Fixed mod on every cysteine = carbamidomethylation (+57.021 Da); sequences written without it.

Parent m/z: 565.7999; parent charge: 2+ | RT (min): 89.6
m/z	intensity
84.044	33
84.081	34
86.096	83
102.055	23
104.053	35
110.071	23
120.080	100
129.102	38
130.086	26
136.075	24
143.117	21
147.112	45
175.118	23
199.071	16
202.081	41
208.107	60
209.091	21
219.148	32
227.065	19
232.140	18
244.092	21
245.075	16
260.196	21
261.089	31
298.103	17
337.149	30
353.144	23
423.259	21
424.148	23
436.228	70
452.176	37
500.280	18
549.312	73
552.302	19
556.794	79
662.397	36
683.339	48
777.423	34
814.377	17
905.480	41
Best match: QPQDILGFGR
Reliability: 99%
PTMs: none
Precursor error: -2.4 ppm
Explained intensity: 55%
From protein: NDUFA10 (MEDL_625, A0A8S3PP27)
Position in protein: 149-158
Protein's organism: Mytilus edulis
Residues whose order the peaks leave open: Q1-P2, G7-F8
Ion assignments: {"175.118": "y1", "232.140": "y2", "436.228": "y4", "549.312": "y5", "662.397": "y6", "777.423": "y7", "905.480": "y8", "208.107": "b2-H2O", "209.091": "b2-NH3", "337.149": "b3-NH3", "452.176": "b4-NH3", "556.794": "parent-H2O++", "244.092": "int(QD)", "84.044": "imm(Q-NH3)", "86.096": "imm(L/I)", "120.080": "imm(F)"}
Probable co-eluting peptide: EDAMMEYLK (2+, m/z 565.25): y1 147.112, b2 245.075, y2 260.196, y3 423.259, y4 552.302, y5 683.339, y6 814.377

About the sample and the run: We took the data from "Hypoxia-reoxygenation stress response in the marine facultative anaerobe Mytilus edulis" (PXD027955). Species: Mytilus edulis. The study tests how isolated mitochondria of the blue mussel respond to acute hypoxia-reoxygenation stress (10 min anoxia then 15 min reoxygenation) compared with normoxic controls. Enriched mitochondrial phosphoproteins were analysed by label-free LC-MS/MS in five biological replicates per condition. The sample: material: digestive gland mitochondria; extract: phosphoprotein enrichment; treatment: hypoxia-reoxygenation (10 min anoxia, 15 min reoxygenation). The proteins were cleaved with trypsin. The experiment used Q Exactive as its mass spectrometer.